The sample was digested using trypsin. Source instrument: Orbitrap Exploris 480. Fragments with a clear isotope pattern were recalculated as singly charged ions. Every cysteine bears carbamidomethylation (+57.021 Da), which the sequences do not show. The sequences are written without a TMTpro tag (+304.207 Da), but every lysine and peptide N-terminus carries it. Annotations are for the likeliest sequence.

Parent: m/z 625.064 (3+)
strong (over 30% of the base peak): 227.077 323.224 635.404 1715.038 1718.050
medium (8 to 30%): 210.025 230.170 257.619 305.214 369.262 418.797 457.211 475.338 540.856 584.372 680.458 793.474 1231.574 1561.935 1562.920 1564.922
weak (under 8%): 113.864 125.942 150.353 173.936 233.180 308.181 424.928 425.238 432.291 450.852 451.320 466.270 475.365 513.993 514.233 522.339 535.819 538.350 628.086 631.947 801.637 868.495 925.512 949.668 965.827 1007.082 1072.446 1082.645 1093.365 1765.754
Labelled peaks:
451.320 → y1
538.350 → y2
635.404 → y3
793.474 → y5
369.262 → b1^2+
418.797 → b2^2+
949.668 → b3
475.338 → b3^2+
540.856 → b4^2+
584.372 → b5^2+
305.214 → whole tag
Potential peptides:
1) KVIMSAPSK, probability 99%
PTMs: only the fixed ones; Calculated monoisotopic mass: 1872.1688 Da; Matched intensity: 28%; Order taken from the database: none